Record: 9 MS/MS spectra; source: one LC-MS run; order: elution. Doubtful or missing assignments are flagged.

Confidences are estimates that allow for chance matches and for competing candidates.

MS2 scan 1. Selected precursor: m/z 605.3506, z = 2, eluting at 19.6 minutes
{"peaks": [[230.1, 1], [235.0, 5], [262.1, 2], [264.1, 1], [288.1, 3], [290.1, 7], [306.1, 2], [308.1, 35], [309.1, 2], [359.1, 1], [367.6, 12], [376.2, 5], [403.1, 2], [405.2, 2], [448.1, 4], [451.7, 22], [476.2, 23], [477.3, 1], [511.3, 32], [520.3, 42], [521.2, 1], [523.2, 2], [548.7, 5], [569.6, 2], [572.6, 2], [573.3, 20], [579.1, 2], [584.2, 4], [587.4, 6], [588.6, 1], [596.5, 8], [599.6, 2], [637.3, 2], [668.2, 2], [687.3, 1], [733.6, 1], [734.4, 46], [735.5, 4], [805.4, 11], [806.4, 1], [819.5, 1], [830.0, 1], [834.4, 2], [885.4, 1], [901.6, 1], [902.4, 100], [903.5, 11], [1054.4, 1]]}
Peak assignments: y1 at 376.2, y3 at 637.3, y4 at 734.4, y4(2+) at 367.6, y5 at 805.4, y5(2+) at 403.1, y6 at 902.4, y6(2+) at 451.7, y7(2+) at 520.3, y8(2+) at 548.7, b3 at 308.1, b4 at 405.2, b5 at 476.2, b6 at 573.3, b7 at 687.3, b3-18 at 290.1, a5 at 448.1, precursor-18(2+) at 596.5, b5 isotope at 477.3, y4 isotope at 735.5, y5 isotope at 806.4, y6 isotope at 903.5
Candidate: IGHPAPNFK(tmt)
Match probability: 0.99
Not ruled out: none
Bond coverage: 8 of 8; Precursor neutral mass: 1208.687 Da

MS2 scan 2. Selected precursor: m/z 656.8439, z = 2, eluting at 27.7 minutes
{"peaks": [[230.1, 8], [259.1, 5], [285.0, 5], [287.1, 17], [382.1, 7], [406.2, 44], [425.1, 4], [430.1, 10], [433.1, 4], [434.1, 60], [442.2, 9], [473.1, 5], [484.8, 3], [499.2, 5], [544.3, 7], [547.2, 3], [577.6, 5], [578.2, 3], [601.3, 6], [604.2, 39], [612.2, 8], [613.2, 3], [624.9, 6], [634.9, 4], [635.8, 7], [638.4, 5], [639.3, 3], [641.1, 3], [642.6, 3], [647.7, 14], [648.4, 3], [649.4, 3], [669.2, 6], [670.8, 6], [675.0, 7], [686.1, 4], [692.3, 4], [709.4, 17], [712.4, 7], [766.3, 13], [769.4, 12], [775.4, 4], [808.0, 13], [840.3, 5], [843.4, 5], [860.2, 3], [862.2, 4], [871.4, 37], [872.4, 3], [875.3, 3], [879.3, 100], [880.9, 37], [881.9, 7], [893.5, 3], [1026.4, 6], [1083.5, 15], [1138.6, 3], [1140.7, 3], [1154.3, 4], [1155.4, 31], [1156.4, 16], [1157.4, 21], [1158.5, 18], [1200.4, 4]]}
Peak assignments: y4 at 442.2, y5 at 499.2, y6 at 612.2, y7 at 709.4, y8 at 766.3, y9 at 879.3, y10 at 1026.4, b1 at 287.1, b2 at 434.1, b3 at 547.2, b4 at 604.2, b7 at 871.4, b10 at 1138.6, y4-17 at 425.1, y7-17 at 692.3, y9-17 at 862.2, a1 at 259.1, a2 at 406.2, precursor-18(2+) at 647.7, y6 isotope at 613.2, b7 isotope at 872.4
Candidate: (tmt)-GFP(ox)GPP(ox)GPP(ox)GR
Match probability: 0.70
Not ruled out: none
Precursor neutral mass: 1311.673 Da

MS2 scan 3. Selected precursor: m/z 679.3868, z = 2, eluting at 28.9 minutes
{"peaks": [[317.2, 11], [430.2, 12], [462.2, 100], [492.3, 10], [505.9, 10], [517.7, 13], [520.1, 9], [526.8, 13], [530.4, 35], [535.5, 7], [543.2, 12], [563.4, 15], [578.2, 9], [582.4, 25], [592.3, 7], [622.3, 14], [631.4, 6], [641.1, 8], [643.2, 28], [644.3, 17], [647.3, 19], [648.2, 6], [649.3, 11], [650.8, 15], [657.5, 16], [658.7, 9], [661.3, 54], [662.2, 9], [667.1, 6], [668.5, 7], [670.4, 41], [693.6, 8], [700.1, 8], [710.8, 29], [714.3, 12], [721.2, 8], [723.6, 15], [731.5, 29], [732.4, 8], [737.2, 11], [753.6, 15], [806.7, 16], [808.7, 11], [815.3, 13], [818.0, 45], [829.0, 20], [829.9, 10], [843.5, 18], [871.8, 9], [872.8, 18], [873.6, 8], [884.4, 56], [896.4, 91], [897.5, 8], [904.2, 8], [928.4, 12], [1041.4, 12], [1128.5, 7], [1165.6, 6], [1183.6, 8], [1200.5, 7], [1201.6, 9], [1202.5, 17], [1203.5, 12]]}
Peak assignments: y4 at 462.2, y6 at 714.3, y7 at 815.3, y8 at 928.4, y9 at 1041.4, b1 at 317.2, b2 at 430.2, b3 at 543.2, b6 at 896.4, b9 at 1183.6, b9(2+) at 592.3, b9-18 at 1165.6, precursor-18(2+) at 670.4, b6 isotope at 897.5
Candidate: (tmt)-SILTHDSSIR
Match probability: 0.99
Not ruled out: none
Bond coverage: 6 of 9; Precursor neutral mass: 1356.759 Da

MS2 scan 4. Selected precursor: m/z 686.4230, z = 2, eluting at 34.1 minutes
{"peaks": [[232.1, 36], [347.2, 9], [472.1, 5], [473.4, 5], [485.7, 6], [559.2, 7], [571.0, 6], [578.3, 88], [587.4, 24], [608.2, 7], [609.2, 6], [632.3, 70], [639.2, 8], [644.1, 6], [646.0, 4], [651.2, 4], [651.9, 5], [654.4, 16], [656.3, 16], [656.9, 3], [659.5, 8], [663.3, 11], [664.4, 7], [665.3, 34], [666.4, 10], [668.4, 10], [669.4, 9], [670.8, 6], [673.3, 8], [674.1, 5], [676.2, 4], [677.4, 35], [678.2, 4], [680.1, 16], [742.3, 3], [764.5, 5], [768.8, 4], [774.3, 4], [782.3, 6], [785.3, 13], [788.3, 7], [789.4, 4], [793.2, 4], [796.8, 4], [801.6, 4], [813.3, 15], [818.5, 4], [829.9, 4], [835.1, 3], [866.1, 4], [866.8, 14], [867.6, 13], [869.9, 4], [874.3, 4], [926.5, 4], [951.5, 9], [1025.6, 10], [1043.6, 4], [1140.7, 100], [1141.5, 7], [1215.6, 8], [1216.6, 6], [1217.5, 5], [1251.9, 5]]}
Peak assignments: y2 at 232.1, y3 at 347.2, y7 at 785.3, b1 at 587.4, b3 at 813.3, b4 at 926.5, b5 at 1025.6, b6 at 1140.7, precursor-18(2+) at 677.4, b6 isotope at 1141.5
Candidate: (tmt)-K(tmt)PELVN(deam)GR
Match probability: 0.95
Not ruled out: none
Bond coverage: 5 of 7; Precursor neutral mass: 1370.831 Da

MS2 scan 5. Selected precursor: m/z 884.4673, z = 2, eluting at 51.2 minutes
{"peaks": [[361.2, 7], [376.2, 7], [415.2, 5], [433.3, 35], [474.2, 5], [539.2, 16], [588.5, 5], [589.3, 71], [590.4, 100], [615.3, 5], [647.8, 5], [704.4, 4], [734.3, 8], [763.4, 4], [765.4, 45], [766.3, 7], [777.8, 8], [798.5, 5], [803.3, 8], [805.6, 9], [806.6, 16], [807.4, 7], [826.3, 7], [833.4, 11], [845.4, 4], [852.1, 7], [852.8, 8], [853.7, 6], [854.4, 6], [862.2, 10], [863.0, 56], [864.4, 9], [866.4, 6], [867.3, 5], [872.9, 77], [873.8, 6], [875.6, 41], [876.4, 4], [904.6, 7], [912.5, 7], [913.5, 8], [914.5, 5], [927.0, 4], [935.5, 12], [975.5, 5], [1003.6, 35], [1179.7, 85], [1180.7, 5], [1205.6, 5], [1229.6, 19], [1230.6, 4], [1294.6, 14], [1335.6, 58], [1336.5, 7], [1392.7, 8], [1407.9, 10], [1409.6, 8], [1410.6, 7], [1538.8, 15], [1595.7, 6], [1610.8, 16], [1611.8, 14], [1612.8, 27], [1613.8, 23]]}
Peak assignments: y1 at 376.2, y2 at 433.3, y5 at 763.4, y6 at 864.4, y7 at 935.5, b5 at 734.3, b6 at 833.4, b11 at 1335.6, b12 or y12-18 at 1392.7, precursor-18(2+) at 875.6
Candidate: (tmt)-QGFGN(deam)VATNTDGK(tmt)
Match probability: 0.55
Not ruled out: (tmt)-Q(deam)GFGNVATNTDGK(tmt), probability 0.40
The peaks do not settle the modification site.
Precursor neutral mass: 1766.920 Da

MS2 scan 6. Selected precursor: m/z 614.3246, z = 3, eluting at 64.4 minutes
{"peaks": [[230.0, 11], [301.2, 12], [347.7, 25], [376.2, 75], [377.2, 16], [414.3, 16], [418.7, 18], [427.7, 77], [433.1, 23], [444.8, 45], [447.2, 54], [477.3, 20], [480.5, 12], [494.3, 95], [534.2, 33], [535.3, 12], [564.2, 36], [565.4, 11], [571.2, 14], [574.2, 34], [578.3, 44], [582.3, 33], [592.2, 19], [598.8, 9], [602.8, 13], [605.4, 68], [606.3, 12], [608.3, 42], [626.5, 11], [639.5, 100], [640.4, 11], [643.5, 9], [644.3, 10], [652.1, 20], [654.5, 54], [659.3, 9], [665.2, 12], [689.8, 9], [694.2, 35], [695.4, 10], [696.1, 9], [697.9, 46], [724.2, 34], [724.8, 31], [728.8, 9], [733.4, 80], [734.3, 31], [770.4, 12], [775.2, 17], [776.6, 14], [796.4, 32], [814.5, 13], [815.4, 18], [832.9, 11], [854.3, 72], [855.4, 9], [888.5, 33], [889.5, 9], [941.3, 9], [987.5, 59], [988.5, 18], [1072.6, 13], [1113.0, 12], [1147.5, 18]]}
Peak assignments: y1 at 376.2, y2 at 447.2, y3 at 534.2, y4 at 694.2, y4(2+) at 347.7, y5 at 854.3, y5(2+) at 427.7, y6(2+) at 477.3, y9(2+) at 639.5, y10(2+) at 696.1, b5 at 564.2, b7 at 775.2, b8 at 888.5, b8(2+) at 444.8, b9 at 987.5, b9(2+) at 494.3, b10 at 1147.5, b10(2+) at 574.2, b11(2+) at 654.5, b12(2+) at 697.9, b13(2+) at 733.4, b4-18 at 433.1, precursor-18(3+) at 608.3, y1 isotope at 377.2, y3 isotope at 535.3, b5 isotope at 565.4, y4 isotope at 695.4, y5 isotope at 855.4, b8 isotope at 889.5, b9 isotope at 988.5
Candidate: AHEILPNLVC(cam)C(cam)SAK(tmt)
Match probability: 0.99
Not ruled out: none
Bond coverage: 9 of 13; Precursor neutral mass: 1839.952 Da

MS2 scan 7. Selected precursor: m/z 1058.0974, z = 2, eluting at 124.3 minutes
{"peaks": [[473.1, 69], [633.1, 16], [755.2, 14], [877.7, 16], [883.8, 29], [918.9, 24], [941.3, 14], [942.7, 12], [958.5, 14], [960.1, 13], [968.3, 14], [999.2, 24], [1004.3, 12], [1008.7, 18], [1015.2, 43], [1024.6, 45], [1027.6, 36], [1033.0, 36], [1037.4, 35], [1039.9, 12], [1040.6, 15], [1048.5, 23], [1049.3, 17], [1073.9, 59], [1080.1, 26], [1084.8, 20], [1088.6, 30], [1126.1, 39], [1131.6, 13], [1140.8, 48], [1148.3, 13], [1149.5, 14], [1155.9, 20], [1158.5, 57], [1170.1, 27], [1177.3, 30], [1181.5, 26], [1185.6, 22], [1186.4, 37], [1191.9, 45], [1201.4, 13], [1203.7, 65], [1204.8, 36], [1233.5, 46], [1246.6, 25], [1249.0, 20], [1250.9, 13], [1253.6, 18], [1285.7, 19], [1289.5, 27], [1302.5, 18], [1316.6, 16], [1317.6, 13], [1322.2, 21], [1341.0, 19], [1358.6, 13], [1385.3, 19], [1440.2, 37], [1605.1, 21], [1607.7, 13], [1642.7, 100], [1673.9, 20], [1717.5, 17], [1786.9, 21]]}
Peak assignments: y2 at 473.1, y8 at 1088.6, y9 at 1203.7, y10 at 1316.6, y14 at 1673.9, y15 at 1786.9, b8 at 1027.6, b9 at 1140.8, b14 at 1642.7, y7-17 at 958.5, y9-18 at 1185.6, y9 isotope at 1204.8, y10 isotope at 1317.6
Candidate: (tmt)-VLAGQTLDINMAGEPK(tmt)
Match probability: 0.99
Not ruled out: none
Bond coverage: 7 of 15; Precursor neutral mass: 2114.180 Da

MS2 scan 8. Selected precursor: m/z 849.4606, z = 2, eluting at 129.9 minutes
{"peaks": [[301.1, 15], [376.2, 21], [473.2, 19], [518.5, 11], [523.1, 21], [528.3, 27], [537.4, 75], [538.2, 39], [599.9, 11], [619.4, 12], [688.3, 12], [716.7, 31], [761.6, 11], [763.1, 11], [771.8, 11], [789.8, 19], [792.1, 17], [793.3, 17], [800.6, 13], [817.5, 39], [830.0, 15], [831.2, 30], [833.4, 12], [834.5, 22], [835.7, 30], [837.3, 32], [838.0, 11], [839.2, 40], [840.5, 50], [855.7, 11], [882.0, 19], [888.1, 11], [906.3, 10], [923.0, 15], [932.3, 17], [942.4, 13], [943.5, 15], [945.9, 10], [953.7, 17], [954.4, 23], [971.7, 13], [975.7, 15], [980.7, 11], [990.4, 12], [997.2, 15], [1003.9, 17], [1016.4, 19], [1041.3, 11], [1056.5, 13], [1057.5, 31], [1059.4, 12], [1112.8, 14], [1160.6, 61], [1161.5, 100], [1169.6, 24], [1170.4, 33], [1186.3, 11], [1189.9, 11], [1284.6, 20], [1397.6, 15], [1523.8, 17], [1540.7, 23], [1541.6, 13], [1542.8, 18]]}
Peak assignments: y7 at 837.3, y9 at 1057.5, y10 at 1170.4, y11 at 1284.6, y12 at 1397.6, b1 at 301.1, b3 at 528.3, b9 at 1160.6, b12 at 1523.8, a6 at 833.4, precursor-18(2+) at 840.5
Candidate: (tmt)-ALNLGYALDYAQ(deam)R
Match probability: 0.95
Not ruled out: none
Bond coverage: 7 of 12; Precursor neutral mass: 1696.907 Da

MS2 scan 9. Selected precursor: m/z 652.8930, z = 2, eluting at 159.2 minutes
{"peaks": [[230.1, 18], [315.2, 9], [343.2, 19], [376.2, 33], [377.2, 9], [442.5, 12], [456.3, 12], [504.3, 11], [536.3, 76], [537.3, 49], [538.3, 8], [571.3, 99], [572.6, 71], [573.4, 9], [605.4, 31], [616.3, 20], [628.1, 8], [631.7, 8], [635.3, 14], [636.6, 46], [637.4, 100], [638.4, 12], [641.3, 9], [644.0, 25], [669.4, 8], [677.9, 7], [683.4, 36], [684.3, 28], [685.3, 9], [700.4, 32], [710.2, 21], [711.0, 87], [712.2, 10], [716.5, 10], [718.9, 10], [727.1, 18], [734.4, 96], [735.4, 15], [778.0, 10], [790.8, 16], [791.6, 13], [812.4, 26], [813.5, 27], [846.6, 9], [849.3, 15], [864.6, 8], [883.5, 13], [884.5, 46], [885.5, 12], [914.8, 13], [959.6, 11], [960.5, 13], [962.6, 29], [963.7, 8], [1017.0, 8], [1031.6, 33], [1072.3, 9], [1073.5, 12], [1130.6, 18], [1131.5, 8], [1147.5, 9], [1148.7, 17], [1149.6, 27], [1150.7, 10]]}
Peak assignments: y5 at 605.4, y6 at 734.4, y7 at 849.3, y8 at 962.6, b1 at 343.2, b2 at 456.3, b3 at 571.3, b4 at 700.4, b5 at 813.5, b6 at 884.5, b7 at 1031.6, b8 at 1130.6, a1 at 315.2, precursor-18(2+) at 644.0, y6 isotope at 735.4, b6 isotope at 885.5, y8 isotope at 963.7, b8 isotope at 1131.5
Candidate: (tmt)-LLDELAFVR
Match probability: 0.99
Not ruled out: none
Bond coverage: 8 of 8; Precursor neutral mass: 1303.771 Da

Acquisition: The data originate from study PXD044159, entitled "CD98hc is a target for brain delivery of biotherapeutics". This one is from Homo sapiens. Proteins were proteolysed with trypsin. The instrument was Orbitrap Fusion, and the fragmentation method was CID. Expect fragment mass errors of up to 0.5 m/z.